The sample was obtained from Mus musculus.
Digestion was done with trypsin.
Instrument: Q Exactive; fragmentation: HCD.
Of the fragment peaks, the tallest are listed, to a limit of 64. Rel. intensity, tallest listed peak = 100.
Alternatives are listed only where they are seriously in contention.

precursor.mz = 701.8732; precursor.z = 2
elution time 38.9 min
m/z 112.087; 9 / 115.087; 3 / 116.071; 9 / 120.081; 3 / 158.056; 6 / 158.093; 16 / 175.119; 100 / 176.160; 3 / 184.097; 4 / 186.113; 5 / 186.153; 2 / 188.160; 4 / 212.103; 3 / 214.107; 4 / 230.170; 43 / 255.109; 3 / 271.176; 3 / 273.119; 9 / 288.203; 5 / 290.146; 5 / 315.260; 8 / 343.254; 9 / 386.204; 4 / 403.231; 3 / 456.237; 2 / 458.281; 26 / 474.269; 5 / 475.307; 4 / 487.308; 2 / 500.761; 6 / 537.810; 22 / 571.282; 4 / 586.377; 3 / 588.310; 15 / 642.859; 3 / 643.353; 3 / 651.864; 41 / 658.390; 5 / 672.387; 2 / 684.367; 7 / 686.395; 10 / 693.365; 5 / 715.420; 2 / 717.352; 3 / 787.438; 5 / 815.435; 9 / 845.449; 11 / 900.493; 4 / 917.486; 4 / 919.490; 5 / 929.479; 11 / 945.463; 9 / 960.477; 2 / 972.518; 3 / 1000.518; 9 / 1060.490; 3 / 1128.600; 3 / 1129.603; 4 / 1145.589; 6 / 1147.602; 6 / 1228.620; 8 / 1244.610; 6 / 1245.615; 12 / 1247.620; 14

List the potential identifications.
[+229.1629]-VEVEEDGQLR (0.98)

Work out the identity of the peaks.
175.119: y1+
288.203: y2+
588.310: y5+
717.352: y6+
945.463: y8+
458.281: b2+
686.395: b4+
815.435: b5+
1228.620: b9+
158.093: y1-NH3+
271.176: y2-NH3+
571.282: y5-NH3+
787.438: a5+
693.365: precursor-NH3++
112.087: immonium R-NH3
230.170: cleaved tag